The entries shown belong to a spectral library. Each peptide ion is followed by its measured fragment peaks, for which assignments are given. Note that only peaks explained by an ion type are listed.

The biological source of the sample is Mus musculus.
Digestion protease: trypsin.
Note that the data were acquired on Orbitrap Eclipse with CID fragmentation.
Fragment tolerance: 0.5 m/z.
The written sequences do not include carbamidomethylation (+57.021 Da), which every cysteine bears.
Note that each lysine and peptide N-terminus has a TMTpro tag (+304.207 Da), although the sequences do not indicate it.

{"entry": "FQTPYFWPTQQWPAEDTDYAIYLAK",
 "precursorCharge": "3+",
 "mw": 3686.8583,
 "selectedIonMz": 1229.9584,
 "mz": [451.25, 522.37, 635.32, 798.54, 799.60, 887.41, 941.42, 958.26, 980.36, 1044.70, 1088.62, 1159.20, 1198.68, 1207.89, 1274.56, 1275.50, 1301.07, 1353.71, 1374.42, 1389.27, 1446.03, 1504.09, 1527.58, 1583.67, 1600.72, 1619.72, 1728.81, 1773.81, 1774.77, 1915.01],
 "rel_int": [29, 26, 26, 58, 35, 30, 26, 74, 20, 13, 50, 15, 13, 64, 100, 73, 43, 20, 14, 28, 64, 22, 52, 26, 13, 22, 23, 27, 34, 17],
 "annotation": ["y1", "y2", "y3", "y4", "y4 iso1", "y13++", "b5", "b12++", "y14++", "y15++", "b6", "y17++", "y18-H2O++", "y18++", "b7", "b7 iso1", "y19++", "b19++ or b8-H2O", "y20++", "b20++", "b21++", "y22++", "b22++", "b23++ or b10-NH3", "b10", "b24++", "b11", "y13", "y13 iso1", "b12"]}
Reliability: 99%

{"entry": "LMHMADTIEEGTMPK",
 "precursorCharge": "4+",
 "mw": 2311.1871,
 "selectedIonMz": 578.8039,
 "mz": [274.64, 340.29, 451.36, 539.40, 548.45, 589.06, 600.43, 609.38, 673.81, 738.41, 766.90, 808.51, 817.56],
 "rel_int": [27, 3, 6, 28, 100, 35, 2, 2, 9, 7, 7, 79, 46],
 "annotation": ["y2++", "y3++", "y1", "y7-H2O++", "y2", "y13+++", "b8-H2O++", "b8++", "b9++", "b10++", "b11++", "b12-H2O++", "b4 or b12++"]}
Reliability: 99%

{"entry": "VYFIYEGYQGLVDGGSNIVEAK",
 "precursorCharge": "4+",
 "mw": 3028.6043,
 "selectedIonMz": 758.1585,
 "mz": [451.43, 522.60, 589.90, 647.55, 651.46, 652.44, 714.41, 750.46, 782.11, 819.39, 827.59, 828.57, 846.09, 869.27, 926.83, 955.12, 956.37, 983.90, 990.63, 991.53, 1027.25, 1075.25, 1119.69, 1120.69, 1140.59, 1176.63, 1177.55],
 "rel_int": [73, 61, 24, 35, 48, 16, 7, 23, 23, 40, 29, 12, 7, 100, 20, 15, 15, 16, 11, 6, 9, 6, 13, 6, 25, 13, 7],
 "annotation": ["y1", "y2", "y9++", "y10++", "y3", "y3 iso1", "b3", "y4", "y13++", "b11++", "b4", "b4 iso1", "y14++", "b12++", "b13++", "b14++", "y16++", "b15++", "b5", "b5 iso1", "b16++", "b17-H2O++", "b6", "b6 iso1", "b18++", "b7", "b7 iso1"]}
Reliability: 99%